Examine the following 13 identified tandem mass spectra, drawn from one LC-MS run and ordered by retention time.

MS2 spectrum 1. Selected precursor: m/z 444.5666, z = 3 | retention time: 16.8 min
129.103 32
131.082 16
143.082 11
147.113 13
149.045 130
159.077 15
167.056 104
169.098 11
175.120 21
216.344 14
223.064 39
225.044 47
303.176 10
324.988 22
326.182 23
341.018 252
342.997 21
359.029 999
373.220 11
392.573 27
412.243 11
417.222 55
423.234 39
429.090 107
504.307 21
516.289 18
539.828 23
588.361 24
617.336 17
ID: GERKPM[Oxidation]TVNAGR
Posterior probability: 0.90
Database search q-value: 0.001
Assigned peaks: 175.120 y1, 303.176 y3, 417.222 y4, 516.289 y5, 617.336 y6, 159.077 a2, 423.234 p-CH4SO³⁺

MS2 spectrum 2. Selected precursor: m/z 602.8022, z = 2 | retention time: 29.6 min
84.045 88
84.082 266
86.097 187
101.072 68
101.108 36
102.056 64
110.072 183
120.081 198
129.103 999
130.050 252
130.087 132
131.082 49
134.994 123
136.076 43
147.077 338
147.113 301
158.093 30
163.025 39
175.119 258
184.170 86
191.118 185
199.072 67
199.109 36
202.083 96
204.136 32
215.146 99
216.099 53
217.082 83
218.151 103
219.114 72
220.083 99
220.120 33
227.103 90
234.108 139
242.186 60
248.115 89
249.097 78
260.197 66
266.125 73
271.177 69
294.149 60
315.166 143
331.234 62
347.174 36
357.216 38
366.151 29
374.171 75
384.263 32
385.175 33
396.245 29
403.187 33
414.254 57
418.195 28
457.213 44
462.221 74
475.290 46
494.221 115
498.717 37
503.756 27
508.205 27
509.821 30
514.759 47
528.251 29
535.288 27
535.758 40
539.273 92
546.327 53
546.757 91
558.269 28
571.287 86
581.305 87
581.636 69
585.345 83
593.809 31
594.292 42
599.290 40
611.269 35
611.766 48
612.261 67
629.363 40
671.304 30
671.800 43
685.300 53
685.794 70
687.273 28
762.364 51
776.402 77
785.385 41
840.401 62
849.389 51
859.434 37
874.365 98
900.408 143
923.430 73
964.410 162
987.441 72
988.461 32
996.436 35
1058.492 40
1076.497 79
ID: KGAWDNSDLAK
Posterior probability: 0.99
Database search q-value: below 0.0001
Assigned peaks: 147.113 y1, 218.151 y2, 331.234 y3, 762.364 y7, 1076.497 y10, 558.269 b5, 874.365 b8, 987.441 b9, 1058.492 b10, 129.103 y1-H2O, 130.087 y1-NH3, 315.166 y6-H2O²⁺, 101.108 a1, 594.292 p-NH3²⁺, 84.082 imm. K-NH3, 86.097 imm. L/I

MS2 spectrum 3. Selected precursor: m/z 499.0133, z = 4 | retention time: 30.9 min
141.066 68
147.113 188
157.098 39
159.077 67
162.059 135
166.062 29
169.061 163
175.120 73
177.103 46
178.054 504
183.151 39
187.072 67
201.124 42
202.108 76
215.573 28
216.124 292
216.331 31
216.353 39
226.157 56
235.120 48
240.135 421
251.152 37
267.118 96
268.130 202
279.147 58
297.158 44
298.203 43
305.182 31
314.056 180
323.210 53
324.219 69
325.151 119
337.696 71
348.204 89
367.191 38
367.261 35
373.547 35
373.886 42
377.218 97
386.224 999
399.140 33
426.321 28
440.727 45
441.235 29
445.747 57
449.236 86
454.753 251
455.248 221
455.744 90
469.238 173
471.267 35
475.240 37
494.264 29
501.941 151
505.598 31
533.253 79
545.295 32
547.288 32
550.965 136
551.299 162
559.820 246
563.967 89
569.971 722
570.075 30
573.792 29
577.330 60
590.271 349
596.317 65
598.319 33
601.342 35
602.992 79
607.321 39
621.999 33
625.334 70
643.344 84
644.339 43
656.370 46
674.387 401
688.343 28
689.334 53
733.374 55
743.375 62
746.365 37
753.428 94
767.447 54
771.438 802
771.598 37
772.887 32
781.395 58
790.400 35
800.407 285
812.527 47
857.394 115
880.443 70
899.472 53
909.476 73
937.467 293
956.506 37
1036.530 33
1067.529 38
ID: EGVGFNRDPIHPPKGSGTK
Posterior probability: 0.99
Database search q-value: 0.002
Assigned peaks: 147.113 y1, 305.182 y3, 449.236 y5, 577.330 y6, 674.387 y7, 337.696 y7²⁺, 771.438 y8, 386.224 y8²⁺, 454.753 y9²⁺, 559.820 y11²⁺, 373.547 y11³⁺, 501.941 y14³⁺, 550.965 y15³⁺, 569.971 y16³⁺, 602.992 y17³⁺, 621.999 y18³⁺, 187.072 b2, 656.370 y7-H2O, 753.428 y8-H2O, 377.218 y8-H2O²⁺, 445.747 y9-H2O²⁺, 169.061 b2-H2O, 268.130 b3-H2O, 325.151 b4-H2O, 857.394 b8-H2O, 1067.529 b10-H2O, 159.077 a2, 157.098 int. GV, 226.157 int. PK, 235.120 int. HP, 251.152 int. IH, 323.210 int. PPK, 348.204 int. PIH, 475.240 int. GFNR, 373.886 y11³⁺ 13C, 551.299 y15³⁺ 13C

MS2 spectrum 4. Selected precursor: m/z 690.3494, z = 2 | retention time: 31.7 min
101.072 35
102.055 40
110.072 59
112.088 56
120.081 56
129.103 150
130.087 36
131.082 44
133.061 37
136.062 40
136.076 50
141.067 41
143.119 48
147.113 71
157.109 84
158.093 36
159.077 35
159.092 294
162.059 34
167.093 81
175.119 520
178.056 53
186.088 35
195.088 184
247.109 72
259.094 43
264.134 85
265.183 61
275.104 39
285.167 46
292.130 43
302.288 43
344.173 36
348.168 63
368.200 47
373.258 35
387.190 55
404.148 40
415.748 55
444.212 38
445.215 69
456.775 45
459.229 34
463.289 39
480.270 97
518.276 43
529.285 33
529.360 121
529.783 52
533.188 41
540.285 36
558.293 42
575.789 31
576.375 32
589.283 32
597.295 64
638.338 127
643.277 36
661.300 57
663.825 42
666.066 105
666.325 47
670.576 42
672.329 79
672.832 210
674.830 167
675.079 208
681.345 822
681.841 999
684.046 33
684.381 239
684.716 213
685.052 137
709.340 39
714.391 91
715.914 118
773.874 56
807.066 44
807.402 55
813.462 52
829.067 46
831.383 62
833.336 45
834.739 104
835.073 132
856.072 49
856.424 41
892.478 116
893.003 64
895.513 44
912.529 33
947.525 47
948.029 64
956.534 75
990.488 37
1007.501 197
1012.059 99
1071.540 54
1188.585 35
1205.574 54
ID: QYEEVSDRVVR
Posterior probability: 0.99
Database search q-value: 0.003
Assigned peaks: 175.119 y1, 373.258 y3, 529.360 y4, 415.748 y7²⁺, 480.270 y8²⁺, 292.130 b2, 1205.574 b10, 157.109 y1-H2O, 158.093 y1-NH3, 714.391 y6-NH3, 813.462 y7-NH3, 1071.540 y9-NH3, 275.104 b2-NH3, 404.148 b3-NH3, 533.188 b4-NH3, 833.336 b7-H2O, 101.072 a1, 264.134 a2, 681.345 p-H2O²⁺, 681.841 p-NH3²⁺, 102.055 imm. E, 112.088 imm. R-NH3, 136.076 imm. Y
Looks chimeric with: GGAWDNSDLTSKK [z=2] - 147.113 y1, 186.088 b3, 463.289 y4, 576.375 y5, 892.478 y8, 1007.501 y9

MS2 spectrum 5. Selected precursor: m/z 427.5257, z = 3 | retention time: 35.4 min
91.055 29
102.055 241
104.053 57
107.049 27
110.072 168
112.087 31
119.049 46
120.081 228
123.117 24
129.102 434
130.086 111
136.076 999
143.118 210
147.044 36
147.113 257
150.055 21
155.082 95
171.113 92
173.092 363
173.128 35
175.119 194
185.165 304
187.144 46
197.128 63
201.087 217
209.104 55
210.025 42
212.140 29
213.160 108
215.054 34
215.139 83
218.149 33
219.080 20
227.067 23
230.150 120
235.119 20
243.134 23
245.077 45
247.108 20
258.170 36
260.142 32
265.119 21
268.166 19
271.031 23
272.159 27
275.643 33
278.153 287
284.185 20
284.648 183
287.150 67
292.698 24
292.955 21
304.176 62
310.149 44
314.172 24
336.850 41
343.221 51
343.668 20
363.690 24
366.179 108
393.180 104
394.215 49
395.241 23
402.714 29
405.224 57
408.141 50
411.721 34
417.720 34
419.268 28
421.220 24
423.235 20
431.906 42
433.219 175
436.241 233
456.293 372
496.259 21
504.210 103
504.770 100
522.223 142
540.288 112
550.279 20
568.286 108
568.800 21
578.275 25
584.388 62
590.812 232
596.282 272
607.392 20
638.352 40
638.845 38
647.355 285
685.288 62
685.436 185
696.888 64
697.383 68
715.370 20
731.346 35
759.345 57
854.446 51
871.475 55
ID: FREYYEDMK
Posterior probability: 0.99
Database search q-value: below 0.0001
Assigned peaks: 147.113 y1, 278.153 y2, 393.180 y3, 522.223 y4, 685.288 y5, 304.176 b2, 433.219 b3, 596.282 b4, 759.345 b5, 129.102 y1-H2O, 130.086 y1-NH3, 260.142 y2-H2O, 504.210 y4-H2O, 287.150 b2-NH3, 578.275 b4-H2O, 405.224 a3, 568.286 a4, 731.346 a5, 408.141 int. YED, 102.055 imm. E, 104.053 imm. M, 112.087 imm. R-NH3, 120.081 imm. F, 136.076 imm. Y

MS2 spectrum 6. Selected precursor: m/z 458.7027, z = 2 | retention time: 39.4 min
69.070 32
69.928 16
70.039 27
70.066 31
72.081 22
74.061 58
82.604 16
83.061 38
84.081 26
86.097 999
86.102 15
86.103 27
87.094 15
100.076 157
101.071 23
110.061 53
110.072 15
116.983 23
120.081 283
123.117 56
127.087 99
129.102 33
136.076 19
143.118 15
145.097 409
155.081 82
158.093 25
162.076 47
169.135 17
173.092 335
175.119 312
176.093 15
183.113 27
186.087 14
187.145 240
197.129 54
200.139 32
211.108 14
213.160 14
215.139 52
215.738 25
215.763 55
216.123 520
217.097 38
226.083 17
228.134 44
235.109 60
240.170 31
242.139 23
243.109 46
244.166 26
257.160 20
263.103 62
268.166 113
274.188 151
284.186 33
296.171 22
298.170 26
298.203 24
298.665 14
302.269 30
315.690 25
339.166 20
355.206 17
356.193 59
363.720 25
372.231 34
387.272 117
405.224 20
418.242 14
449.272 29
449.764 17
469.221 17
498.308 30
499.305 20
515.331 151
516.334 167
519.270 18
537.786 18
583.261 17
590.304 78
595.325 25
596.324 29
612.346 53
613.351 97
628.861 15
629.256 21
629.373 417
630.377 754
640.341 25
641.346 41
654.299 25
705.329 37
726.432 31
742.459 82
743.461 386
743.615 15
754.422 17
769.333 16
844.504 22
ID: FDANFM[Oxidation]R
Posterior probability: 0.90
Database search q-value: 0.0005
Assigned peaks: 175.119 y1, 469.221 y3, 583.261 y4, 654.299 y5, 769.333 y6, 263.103 b2, 158.093 y1-NH3, 405.224 y3-CH4SO, 519.270 y4-CH4SO, 590.304 y5-CH4SO, 705.329 y6-CH4SO, 235.109 a2, 120.081 imm. F
Looks chimeric with: ATINQLVR [z=2] - 173.092 b2, 274.188 y2, 387.272 y3, 515.331 y4, 629.373 y5, 742.459 y6

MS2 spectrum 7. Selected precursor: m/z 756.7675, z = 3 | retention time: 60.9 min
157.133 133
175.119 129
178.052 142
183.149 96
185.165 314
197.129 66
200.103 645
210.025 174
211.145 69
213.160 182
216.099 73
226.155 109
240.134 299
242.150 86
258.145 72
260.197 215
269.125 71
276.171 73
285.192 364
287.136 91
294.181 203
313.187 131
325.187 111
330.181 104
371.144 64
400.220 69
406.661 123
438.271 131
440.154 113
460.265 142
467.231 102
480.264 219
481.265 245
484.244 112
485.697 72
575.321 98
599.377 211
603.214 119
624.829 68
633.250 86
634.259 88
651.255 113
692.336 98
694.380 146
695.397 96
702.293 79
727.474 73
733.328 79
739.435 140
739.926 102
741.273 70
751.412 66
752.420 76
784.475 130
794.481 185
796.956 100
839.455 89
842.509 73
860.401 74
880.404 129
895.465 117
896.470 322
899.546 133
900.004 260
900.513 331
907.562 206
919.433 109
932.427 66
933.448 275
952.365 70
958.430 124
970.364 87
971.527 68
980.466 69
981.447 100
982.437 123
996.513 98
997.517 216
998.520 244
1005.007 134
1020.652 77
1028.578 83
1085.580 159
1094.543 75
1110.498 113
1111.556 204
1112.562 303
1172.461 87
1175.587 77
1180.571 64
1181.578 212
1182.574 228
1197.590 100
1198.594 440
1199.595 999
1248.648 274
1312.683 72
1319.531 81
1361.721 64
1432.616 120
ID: LVEKPINLIYNEDKPIEIK
Posterior probability: 0.99
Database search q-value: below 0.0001
Assigned peaks: 260.197 y2, 599.377 y5, 727.474 y6, 842.509 y7, 1085.580 y9, 1248.648 y10, 624.829 y10²⁺, 1361.721 y11, 900.004 y15²⁺, 1028.578 y17²⁺, 213.160 b2, 794.481 b7, 907.562 b8, 1020.652 b9, 185.165 a2, 900.513 y15²⁺ 13C
Looks chimeric with: AGAISNTGSGTIWFK [z=2] - 200.103 b3, 294.181 y2, 313.187 b4, 400.220 b5, 480.264 y3, 751.412 y6, 895.465 y8, 996.513 y9, 1197.590 y11

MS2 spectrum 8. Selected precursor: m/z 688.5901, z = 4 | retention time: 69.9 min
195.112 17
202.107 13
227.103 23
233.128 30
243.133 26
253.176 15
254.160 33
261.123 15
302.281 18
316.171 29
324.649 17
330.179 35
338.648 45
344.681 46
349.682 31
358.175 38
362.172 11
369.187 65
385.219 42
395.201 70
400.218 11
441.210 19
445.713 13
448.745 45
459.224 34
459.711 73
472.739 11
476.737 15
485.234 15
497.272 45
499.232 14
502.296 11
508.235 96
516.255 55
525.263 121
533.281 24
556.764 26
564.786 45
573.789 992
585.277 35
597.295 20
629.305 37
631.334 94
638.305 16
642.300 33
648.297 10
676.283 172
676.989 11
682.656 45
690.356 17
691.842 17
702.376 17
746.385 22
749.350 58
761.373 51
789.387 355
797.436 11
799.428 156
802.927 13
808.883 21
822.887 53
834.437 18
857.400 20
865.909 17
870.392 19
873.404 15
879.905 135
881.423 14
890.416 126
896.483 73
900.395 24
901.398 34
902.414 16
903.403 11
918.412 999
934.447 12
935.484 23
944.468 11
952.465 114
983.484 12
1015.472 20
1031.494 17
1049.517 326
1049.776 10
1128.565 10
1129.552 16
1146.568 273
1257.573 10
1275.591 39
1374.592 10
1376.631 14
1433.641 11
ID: RLDPDTGDIYHVDFNPPPAEIVDR
Posterior probability: 0.99
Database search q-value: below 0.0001
Assigned peaks: 195.112 y3²⁺, 502.296 y4, 631.334 y5, 316.171 y5²⁺, 702.376 y6, 799.428 y7, 400.218 y7²⁺, 896.483 y8, 448.745 y8²⁺, 497.272 y9²⁺, 385.219 b3, 597.295 b5, 349.682 b6²⁺, 870.392 b8, 983.484 b9, 642.300 b11²⁺, 691.842 b12²⁺, 749.350 b13²⁺, 822.887 b14²⁺, 879.905 b15²⁺, 233.128 b4-NH3²⁺, 369.187 b7-H2O²⁺

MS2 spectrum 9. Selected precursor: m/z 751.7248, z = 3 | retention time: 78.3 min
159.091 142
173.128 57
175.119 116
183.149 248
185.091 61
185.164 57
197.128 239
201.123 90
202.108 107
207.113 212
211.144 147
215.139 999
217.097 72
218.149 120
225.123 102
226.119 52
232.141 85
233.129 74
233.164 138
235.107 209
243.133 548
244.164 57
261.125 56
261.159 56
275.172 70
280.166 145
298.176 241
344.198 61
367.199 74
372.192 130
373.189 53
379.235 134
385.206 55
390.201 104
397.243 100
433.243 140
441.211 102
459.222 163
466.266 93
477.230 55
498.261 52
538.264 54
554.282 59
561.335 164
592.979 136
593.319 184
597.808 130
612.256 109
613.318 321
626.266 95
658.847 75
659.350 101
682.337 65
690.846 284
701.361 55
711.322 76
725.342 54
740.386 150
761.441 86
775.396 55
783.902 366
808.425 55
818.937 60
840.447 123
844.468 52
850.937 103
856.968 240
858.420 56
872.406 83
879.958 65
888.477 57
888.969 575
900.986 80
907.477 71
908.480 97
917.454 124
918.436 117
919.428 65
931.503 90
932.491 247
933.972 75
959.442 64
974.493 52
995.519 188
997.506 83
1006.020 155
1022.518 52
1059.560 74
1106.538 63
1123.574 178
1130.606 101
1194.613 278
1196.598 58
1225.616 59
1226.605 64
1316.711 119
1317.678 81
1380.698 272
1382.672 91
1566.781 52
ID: ELFSPLSVWAQSM[Oxidation]SIKGTGAK
Posterior probability: 0.99
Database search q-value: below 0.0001
Assigned peaks: 218.149 y2, 275.172 y3, 433.243 y5, 561.335 y6, 761.441 y8, 908.480 y9, 995.519 y10, 498.261 y10²⁺, 1123.574 y11, 1194.613 y12, 597.808 y12²⁺, 1380.698 y13, 690.846 y13²⁺, 740.386 y14²⁺, 1566.781 y15, 783.902 y15²⁺, 840.447 y16²⁺, 888.969 y17²⁺, 932.491 y18²⁺, 1006.020 y19²⁺, 243.133 b2, 390.201 b3, 477.230 b4, 1059.560 b9, 1130.606 b10, 201.123 y2-NH3, 466.266 y10-CH4SO²⁺, 1106.538 y11-NH3, 658.847 y13-CH4SO²⁺, 682.337 y13-NH3²⁺, 775.396 y15-NH3²⁺, 856.968 y17-CH4SO²⁺, 879.958 y17-H2O²⁺, 997.506 y19-NH3²⁺, 225.123 b2-H2O, 372.192 b3-H2O, 459.222 b4-H2O, 215.139 a2, 183.149 int. PL-CO, 185.091 int. SP, 207.113 int. FS-CO, 211.144 int. PL, 217.097 int. FS-H2O, 233.164 int. LF-CO, 235.107 int. FS, 261.159 int. LF, 280.166 int. SPL-H2O, 298.176 int. SPL, 373.189 int. SVW, 385.206 int. SPLS, 397.243 int. PLSV, 159.091 imm. W, 659.350 y13-CH4SO²⁺ 13C

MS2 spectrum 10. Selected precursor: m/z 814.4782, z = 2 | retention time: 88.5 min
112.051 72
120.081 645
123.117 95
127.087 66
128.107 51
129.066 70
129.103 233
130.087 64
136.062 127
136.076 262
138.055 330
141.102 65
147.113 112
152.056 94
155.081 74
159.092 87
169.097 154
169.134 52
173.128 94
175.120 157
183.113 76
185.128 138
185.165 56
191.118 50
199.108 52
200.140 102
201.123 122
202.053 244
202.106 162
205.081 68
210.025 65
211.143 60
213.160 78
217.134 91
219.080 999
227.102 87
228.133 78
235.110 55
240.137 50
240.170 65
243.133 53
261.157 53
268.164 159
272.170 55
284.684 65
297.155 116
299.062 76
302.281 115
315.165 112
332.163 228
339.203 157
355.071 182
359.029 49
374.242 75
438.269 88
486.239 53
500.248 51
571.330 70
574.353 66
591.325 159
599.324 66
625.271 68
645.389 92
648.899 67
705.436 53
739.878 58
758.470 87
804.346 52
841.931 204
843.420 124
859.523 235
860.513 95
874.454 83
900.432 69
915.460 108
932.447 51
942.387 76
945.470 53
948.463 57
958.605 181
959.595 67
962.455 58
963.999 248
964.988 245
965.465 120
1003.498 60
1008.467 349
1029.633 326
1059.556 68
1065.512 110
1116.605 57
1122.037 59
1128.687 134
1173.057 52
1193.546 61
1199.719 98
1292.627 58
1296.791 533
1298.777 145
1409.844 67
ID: AM[Oxidation]LPAVAVTLASLGAVK
Posterior probability: 0.99
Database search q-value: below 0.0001
Assigned peaks: 147.113 y1, 374.242 y4, 574.353 y6, 645.389 y7, 758.470 y8, 859.523 y9, 958.605 y10, 1029.633 y11, 1128.687 y12, 1199.719 y13, 1296.791 y14, 648.899 y14²⁺, 1409.844 y15, 705.436 y15²⁺, 219.080 b2, 332.163 b3, 500.248 b5, 599.324 b6, 129.103 y1-H2O, 130.087 y1-NH3, 155.081 b2-CH4SO, 268.164 b3-CH4SO, 571.330 a6, 228.133 int. GAV, 339.203 int. PAVA, 438.269 int. PAVAV

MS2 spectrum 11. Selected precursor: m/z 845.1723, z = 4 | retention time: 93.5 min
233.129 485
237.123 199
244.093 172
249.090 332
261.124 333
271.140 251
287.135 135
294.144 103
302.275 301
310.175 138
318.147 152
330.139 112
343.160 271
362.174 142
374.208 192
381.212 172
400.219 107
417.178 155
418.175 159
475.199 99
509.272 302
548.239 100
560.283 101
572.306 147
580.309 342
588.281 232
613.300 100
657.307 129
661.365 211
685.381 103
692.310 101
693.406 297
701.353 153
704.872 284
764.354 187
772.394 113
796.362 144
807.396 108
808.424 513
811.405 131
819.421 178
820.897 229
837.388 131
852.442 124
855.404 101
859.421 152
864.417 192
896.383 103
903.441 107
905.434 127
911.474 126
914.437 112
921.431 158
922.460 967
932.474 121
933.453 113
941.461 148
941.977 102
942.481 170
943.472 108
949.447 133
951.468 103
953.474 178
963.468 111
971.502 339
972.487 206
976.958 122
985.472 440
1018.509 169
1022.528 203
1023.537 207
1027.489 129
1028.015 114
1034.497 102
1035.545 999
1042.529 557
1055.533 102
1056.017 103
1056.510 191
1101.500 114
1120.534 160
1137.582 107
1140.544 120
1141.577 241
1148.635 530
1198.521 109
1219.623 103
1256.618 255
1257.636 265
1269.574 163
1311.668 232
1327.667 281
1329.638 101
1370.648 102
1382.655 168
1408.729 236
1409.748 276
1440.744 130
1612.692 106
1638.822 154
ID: AAQM[Oxidation]GILAMMVHEQLSNQPYIINDLAGAAYK
Posterior probability: 0.99
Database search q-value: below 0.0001
Assigned peaks: 310.175 y2, 381.212 y3, 509.272 y5, 580.309 y6, 693.406 y7, 808.424 y8, 922.460 y9, 1035.545 y10, 1148.635 y11, 1408.729 y13, 704.872 y13²⁺, 271.140 b3, 418.175 b4, 475.199 b5, 588.281 b6, 701.353 b7, 772.394 b8, 903.441 b9, 1034.497 b10, 764.354 b14²⁺, 820.897 b15²⁺, 864.417 b16²⁺, 921.431 b17²⁺, 985.472 b18²⁺, 905.434 y9-NH3, 1018.509 y10-NH3, 855.404 b16-H2O²⁺, 976.958 b18-NH3²⁺, 1219.623 b22-H2O²⁺, 560.283 a6, 318.147 int. M[Oxidation]GI, 330.139 int. SNQ, 343.160 int. IND, 374.208 int. PYI

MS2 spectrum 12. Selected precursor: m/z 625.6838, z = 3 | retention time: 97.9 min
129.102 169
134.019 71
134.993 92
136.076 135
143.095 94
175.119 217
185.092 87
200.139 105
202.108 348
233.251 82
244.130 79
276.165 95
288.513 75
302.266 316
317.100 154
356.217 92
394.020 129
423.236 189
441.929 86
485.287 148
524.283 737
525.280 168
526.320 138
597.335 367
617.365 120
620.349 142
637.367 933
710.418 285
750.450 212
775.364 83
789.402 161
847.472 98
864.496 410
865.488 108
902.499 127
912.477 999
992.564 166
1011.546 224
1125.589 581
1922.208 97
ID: [Acetyl]-ADRVLLSDVNILTFTR
Posterior probability: 0.99
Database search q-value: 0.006
Assigned peaks: 175.119 y1, 276.165 y2, 423.236 y3, 524.283 y4, 637.367 y5, 750.450 y6, 864.496 y7, 597.335 b5, 710.418 b6, 912.477 b8, 1011.546 b9, 1125.589 b10, 847.472 y7-NH3

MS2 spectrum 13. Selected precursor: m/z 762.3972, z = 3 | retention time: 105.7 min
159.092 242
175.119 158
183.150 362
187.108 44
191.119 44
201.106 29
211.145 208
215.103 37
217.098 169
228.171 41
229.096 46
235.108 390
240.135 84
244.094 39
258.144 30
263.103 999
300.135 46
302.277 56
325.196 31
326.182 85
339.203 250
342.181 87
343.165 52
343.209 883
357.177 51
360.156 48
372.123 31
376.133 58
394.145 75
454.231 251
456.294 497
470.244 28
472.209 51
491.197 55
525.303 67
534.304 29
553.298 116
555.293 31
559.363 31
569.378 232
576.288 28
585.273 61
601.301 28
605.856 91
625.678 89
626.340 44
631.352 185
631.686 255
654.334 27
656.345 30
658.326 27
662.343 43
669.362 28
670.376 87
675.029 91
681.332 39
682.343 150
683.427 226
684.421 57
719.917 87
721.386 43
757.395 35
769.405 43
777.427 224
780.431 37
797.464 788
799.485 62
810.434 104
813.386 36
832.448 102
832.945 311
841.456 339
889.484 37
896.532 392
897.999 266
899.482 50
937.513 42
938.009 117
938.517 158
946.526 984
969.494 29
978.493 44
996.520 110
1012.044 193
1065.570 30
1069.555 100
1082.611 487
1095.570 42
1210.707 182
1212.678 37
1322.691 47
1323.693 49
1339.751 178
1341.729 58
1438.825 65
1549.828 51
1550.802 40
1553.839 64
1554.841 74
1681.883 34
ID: FDMPLQDVEKWVNNLLPAR
Posterior probability: 0.99
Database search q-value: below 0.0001
Assigned peaks: 175.119 y1, 343.209 y3, 456.294 y4, 569.378 y5, 683.427 y6, 797.464 y7, 896.532 y8, 1082.611 y9, 1210.707 y10, 605.856 y10²⁺, 1339.751 y11, 670.376 y11²⁺, 1438.825 y12, 719.917 y12²⁺, 1553.839 y13, 777.427 y13²⁺, 841.456 y14²⁺, 897.999 y15²⁺, 946.526 y16²⁺, 631.352 y16³⁺, 1012.044 y17²⁺, 675.029 y17³⁺, 1069.555 y18²⁺, 263.103 b2, 394.145 b3, 491.197 b4, 325.196 y3-H2O, 326.182 y3-NH3, 780.431 y7-NH3, 832.448 y14-H2O²⁺, 832.945 y14-NH3²⁺, 889.484 y15-NH3²⁺, 937.513 y16-H2O²⁺, 938.009 y16-NH3²⁺, 376.133 b3-H2O, 235.108 a2, 183.150 int. PL-CO, 187.108 int. DV-CO, 211.145 int. PL, 215.103 int. DV, 240.135 int. EK-H2O, 244.094 int. QD, 258.144 int. EK, 339.203 int. PLQ, 357.177 int. LQD, 454.231 int. PLQD, 470.244 int. MPLQ, 553.298 int. PLQDV, 682.343 int. PLQDVE, 159.092 imm. W, 631.686 y16³⁺ 13C, 938.517 y16-NH3²⁺ 13C, 1554.841 y13 13C

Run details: Derived from Ectocarpus siliculosus. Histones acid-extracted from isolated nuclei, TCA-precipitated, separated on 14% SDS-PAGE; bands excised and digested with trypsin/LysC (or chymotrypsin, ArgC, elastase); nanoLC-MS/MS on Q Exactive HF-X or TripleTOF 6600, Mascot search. Proteolytic enzyme: trypsin. The instrument was Q Exactive HF-X, and the fragmentation method was HCD.